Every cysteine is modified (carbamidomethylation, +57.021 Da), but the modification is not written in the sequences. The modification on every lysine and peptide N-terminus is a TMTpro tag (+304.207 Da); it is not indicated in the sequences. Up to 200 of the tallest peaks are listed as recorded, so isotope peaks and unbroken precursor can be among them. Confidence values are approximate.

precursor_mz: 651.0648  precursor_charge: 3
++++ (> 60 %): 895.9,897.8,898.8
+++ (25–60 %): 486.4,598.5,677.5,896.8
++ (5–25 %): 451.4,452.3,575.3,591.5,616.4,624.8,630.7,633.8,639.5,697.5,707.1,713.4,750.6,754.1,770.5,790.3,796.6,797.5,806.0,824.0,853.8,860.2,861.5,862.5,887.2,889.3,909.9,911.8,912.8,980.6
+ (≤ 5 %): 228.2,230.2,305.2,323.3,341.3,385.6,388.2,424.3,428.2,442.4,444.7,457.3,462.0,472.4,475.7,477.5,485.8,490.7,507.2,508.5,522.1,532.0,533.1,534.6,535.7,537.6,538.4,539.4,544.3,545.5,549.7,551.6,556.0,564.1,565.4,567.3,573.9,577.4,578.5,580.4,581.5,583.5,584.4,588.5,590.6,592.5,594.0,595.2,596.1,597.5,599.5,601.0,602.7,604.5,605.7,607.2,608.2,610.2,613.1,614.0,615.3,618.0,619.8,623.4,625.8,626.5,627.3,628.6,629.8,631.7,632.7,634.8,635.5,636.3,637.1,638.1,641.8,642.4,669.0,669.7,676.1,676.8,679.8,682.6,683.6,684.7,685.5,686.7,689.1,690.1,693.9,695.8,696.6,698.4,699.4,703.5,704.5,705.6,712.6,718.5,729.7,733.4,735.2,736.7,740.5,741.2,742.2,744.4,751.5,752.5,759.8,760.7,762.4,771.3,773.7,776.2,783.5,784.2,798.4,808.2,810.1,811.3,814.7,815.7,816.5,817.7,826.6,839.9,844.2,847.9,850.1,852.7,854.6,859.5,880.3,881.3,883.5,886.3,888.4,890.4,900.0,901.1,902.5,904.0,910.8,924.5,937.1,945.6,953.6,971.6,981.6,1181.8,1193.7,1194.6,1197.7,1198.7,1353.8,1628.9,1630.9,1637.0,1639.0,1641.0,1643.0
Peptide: FSKPIGDFK (prob. 99%)
Molecular formula: C74[13C]21H150N14[15N]6O22
Backbone bonds with an ion: 8 of 8
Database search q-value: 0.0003
Protein: Nuclear pore complex protein Nup153 (NUP153, P49790)
Position in protein: 952-960
Assignments: y1 (451.4), b3^2+ (486.4), b2 (539.4), b5^2+ (591.5), y2 (598.5), y2 isotope (599.5), b7^2+ (677.5), y7^2+ (707.1), y3 (713.4), y8^2+ (750.6), y4 (770.5), y4 isotope (771.3), y5 (883.5), b3 (971.6), y6 (980.6), y6 isotope (981.6), b7 (1353.8)

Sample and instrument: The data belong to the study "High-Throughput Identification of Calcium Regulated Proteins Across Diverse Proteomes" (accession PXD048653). The biological source of the sample is Homo sapiens. Recorded for this sample: strain: HEK293T; material: cell lysate, soluble fraction after heating; treatment: thermal gradient 42-62 °C (PISA); fraction: 3. The protease here was trypsin. Fragmentation was carried out by CID, with Orbitrap Eclipse as the instrument. MS2 resolution: low (0.5 m/z tolerance).